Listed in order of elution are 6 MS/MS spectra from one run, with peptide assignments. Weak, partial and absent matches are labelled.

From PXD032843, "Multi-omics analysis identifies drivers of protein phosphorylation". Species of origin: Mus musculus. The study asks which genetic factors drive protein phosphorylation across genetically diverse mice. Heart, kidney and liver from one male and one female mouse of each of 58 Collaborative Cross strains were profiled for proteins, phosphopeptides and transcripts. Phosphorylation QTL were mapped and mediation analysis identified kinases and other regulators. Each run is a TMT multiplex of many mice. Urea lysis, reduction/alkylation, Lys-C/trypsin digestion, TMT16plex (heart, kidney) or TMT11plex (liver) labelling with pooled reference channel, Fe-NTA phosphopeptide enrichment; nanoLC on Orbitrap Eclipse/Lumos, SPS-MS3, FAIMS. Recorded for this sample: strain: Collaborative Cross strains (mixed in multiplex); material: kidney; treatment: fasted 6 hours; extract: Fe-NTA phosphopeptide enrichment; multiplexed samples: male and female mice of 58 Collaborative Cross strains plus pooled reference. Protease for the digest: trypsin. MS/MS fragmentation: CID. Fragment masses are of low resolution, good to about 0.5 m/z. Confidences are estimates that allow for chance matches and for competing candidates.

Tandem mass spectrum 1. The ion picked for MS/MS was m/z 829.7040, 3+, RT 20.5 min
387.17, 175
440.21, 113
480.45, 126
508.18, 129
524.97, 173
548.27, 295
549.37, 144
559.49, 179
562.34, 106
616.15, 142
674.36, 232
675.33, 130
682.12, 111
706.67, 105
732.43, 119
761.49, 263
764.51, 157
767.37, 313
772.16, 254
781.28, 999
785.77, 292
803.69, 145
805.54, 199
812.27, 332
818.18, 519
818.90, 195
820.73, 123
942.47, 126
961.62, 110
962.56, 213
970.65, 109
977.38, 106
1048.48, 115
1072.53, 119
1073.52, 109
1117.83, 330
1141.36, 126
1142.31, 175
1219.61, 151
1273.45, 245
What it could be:
#1 [TMTpro]-AQGLSSEASIESNEDS[Phospho]DHAR (60%)
#2 [TMTpro]-AQGLSSEAS[Phospho]IESNEDSDHAR (15%)
#3 [TMTpro]-AQGLSSEASIES[Phospho]NEDSDHAR (10%)
Taxon: Mus musculus | Precursor neutral mass: 2486.090 Da
Ion assignments, taking the likeliest candidate:
ion	m/z
b4	674.36
b4 13C	675.33
b5	761.49
b13-H2O²⁺	781.28
y14²⁺	820.73
b7	977.38
b8	1048.48
b18-H3PO4²⁺	1072.53
y10-H3PO4	1141.36

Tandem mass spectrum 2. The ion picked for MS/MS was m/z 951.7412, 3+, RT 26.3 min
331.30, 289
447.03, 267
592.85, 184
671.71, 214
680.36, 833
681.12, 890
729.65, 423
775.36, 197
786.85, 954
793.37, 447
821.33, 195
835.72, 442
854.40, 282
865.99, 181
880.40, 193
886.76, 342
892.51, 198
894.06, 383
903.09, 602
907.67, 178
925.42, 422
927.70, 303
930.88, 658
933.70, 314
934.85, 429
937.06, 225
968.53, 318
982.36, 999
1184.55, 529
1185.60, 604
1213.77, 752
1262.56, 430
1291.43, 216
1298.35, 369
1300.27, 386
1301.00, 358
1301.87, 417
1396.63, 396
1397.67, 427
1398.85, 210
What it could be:
#1 [TMTpro]-SYHEAYEPDYGGGYS[Phospho]PSYDRR (85%)
#2 [TMTpro]-SYHEAYEPDYGGGYSPS[Phospho]YDRR (5%)
Monoisotopic mass: 2852.2040 Da | Precursor error: -0.8 ppm | Taxon: Mus musculus | Precursor neutral mass: 2852.202 Da
Ion assignments, taking the likeliest candidate:
ion	m/z
y2	331.30
b5²⁺	447.03
b7²⁺	592.85
y12-H3PO4²⁺	680.36
y12²⁺	729.65
y6-H2O	775.36
y13²⁺	786.85
y6	793.37
b4	821.33
y14²⁺	835.72
b13²⁺	865.99
b5	892.51
b20³⁺	894.06
b15-H3PO4²⁺	982.36
b7	1184.55
b20-H3PO4²⁺	1291.43
b9	1396.63
b9 13C	1397.67

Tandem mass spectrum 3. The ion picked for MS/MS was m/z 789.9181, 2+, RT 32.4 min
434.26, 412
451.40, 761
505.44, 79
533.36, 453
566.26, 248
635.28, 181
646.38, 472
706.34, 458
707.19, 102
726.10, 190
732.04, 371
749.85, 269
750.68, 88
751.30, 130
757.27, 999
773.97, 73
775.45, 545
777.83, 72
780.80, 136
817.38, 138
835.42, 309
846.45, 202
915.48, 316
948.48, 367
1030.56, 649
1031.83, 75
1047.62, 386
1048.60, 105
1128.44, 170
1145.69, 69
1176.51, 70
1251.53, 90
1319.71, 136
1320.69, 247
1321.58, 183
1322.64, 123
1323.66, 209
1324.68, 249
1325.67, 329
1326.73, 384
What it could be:
#1 [TMTpro]-EVIEAS[Phospho]DK[TMTpro] (99%)
Monoisotopic mass: 1577.8199 Da | Precursor error: +1.1 ppm | Precursor neutral mass: 1577.822 Da
Ion assignments:
ion	m/z
b1	434.26
y1	451.40
a2	505.44
b2	533.36
y2	566.26
y3-H3PO4	635.28
b3	646.38
y4-H3PO4	706.34
y4-H3PO4 13C	707.19
b4	775.45
parent-H2O²⁺	780.80
y5-H3PO4	835.42
b5	846.45
b6-H3PO4	915.48
y6-H3PO4	948.48
b7-H3PO4	1030.56
y7-H3PO4	1047.62
y7-H3PO4 13C	1048.60
b7	1128.44
y7	1145.69

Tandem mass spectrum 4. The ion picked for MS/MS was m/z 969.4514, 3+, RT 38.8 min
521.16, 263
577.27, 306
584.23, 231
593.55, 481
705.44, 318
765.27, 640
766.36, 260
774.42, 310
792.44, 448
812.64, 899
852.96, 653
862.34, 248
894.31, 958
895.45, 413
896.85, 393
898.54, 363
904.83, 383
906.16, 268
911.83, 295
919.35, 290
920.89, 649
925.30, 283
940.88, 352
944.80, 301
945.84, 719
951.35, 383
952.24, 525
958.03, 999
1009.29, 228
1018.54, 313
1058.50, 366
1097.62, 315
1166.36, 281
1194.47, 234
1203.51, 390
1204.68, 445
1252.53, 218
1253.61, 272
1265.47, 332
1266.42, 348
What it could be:
#1 [TMTpro]-SANQS[Phospho]PQSVGGSGIDSGVESTSDSLR (40%)
#2 [TMTpro]-SANQSPQS[Phospho]VGGSGIDSGVESTSDSLR (30%)
#3 [TMTpro]-SANQSPQSVGGS[Phospho]GIDSGVESTSDSLR (10%)
#4 [TMTpro]-SANQSPQSVGGSGIDS[Phospho]GVESTSDSLR (5%)
Taxon: Mus musculus | Precursor neutral mass: 2905.332 Da
Ion assignments, taking the likeliest candidate:
ion	m/z
y5 or b3	577.27
b4	705.44
y7	765.27
y7 13C	766.36
b5-H3PO4	774.42
y17²⁺	812.64
y18²⁺	862.34
y8	894.31
y8 13C	895.45
y21-H2O²⁺ or y21-NH3²⁺	1009.29
b7	1097.62
b8-H2O	1166.36
y12	1252.53
b23²⁺	1266.42

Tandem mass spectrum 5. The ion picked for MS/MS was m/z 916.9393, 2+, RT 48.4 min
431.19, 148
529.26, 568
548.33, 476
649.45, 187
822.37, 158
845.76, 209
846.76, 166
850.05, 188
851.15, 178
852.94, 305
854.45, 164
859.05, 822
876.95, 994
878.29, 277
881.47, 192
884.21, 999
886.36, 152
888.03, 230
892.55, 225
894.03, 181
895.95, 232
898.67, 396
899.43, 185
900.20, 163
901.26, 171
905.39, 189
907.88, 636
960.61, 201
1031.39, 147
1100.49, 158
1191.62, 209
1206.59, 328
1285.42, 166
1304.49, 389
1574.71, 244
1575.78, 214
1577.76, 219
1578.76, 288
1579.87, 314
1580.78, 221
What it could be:
#1 [TMTpro]-GS[Phospho]LC[Carbamidomethyl]ATC[Carbamidomethyl]GLPVTGR (80%)
#2 [TMTpro]-GSLC[Carbamidomethyl]AT[Phospho]C[Carbamidomethyl]GLPVTGR (10%)
Taxon: Mus musculus | Precursor neutral mass: 1831.864 Da
Ion assignments, taking the likeliest candidate:
ion	m/z
b2-H3PO4	431.19
y5 or b2	529.26
parent-H2O²⁺	907.88
y9	960.61
y10	1031.39
y11 or b8	1191.62
b9-H3PO4	1206.59
y12 or b9	1304.49

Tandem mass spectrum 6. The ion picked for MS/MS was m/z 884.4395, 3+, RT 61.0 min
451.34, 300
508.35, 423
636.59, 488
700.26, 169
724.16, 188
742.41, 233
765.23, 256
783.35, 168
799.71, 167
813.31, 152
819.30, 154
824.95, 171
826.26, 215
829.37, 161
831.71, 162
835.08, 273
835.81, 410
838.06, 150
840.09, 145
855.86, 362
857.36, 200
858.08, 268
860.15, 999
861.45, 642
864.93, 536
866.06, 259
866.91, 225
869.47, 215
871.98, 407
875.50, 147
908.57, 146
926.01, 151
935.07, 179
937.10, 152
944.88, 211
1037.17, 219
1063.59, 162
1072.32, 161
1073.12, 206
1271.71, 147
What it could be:
#1 [TMTpro]-SPADSLSS[Phospho]AAGASELSAEGAGK[TMTpro] (35%)
#2 [TMTpro]-SPADSLS[Phospho]SAAGASELSAEGAGK[TMTpro] (20%)
#3 [TMTpro]-SPADSLSSAAGASELS[Phospho]AEGAGK[TMTpro] (10%)
#4 [TMTpro]-S[Phospho]PADSLSSAAGASELSAEGAGK[TMTpro] (10%)
Precursor neutral mass: 2650.297 Da
Ion assignments, taking the likeliest candidate:
ion	m/z
y1	451.34
y2	508.35
y4	636.59
b12²⁺	700.26
y5	765.23
y16-H3PO4²⁺	840.09
b15-H2O²⁺	855.86
b15²⁺	864.93
b6	875.50
b16²⁺	908.57
b17-H2O²⁺	935.07
b19²⁺	1037.17
b20-H2O²⁺	1063.59
b10	1271.71